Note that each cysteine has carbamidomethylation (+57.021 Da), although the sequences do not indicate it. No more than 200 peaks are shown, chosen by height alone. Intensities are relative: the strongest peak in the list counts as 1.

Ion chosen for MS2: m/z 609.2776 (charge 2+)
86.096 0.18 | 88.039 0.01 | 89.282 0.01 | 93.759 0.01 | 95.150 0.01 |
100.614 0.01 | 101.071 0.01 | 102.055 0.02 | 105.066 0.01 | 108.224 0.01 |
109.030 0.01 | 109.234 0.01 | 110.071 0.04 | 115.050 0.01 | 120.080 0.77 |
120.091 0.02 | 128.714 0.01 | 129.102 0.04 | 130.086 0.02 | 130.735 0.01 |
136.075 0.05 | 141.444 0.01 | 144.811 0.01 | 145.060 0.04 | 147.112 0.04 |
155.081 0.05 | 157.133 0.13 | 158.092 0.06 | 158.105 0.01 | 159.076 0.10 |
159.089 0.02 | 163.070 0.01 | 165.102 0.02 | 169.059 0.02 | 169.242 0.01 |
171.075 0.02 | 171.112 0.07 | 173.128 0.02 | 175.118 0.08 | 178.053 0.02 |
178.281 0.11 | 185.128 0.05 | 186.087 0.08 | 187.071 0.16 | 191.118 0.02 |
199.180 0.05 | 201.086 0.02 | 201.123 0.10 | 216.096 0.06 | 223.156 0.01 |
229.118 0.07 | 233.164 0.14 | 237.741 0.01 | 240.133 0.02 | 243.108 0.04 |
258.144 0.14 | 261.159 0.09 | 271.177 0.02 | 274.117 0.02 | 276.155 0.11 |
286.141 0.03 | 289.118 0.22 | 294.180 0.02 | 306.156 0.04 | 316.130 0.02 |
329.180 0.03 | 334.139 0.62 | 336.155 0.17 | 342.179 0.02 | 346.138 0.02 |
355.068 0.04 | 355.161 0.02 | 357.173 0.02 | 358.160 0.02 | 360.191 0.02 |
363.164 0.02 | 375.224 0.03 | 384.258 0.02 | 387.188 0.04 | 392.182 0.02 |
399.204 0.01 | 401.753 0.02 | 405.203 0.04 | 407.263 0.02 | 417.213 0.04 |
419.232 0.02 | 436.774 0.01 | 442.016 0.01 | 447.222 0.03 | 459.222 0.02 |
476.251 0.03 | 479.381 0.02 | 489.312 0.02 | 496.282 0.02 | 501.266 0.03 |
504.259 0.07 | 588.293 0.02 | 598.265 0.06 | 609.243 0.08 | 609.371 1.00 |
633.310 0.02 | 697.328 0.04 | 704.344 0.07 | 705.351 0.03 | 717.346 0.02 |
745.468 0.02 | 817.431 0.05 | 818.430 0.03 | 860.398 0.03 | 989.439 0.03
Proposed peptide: VEEYVYEMR, 85%
Mods: none
Molecular formula: C54H80N12O18S
Calculated monoisotopic mass: 1216.5434 Da
Cleavages seen: 6 of 8
Protein: Heat shock 70 kDa protein 4 (HSPA4, P34932)
Position in protein: 621-629
Protein's organism: Homo sapiens
Precursor neutral mass: 1216.541 Da
Peptide ends: one end was not made by the enzyme
Order not shown by the fragments: V1-E2, Y6-E7
Fragment annotation: 102.055 imm(E), 136.075 imm(Y), 158.092 y1-NH3, 175.118 y1, 201.123 a2, 229.118 b2, 306.156 y2, 358.160 b3, 598.265 y4, 697.328 y5, 860.398 y6, 989.439 y7

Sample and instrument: Taxon: Homo sapiens. Sample details: material: conditioned medium; strain: leader subpopulation. Proteins were cut into peptides with trypsin. Fragment spectra were generated by HCD and measured on Thermo Orbitrap Fusion Lumos Tribrid.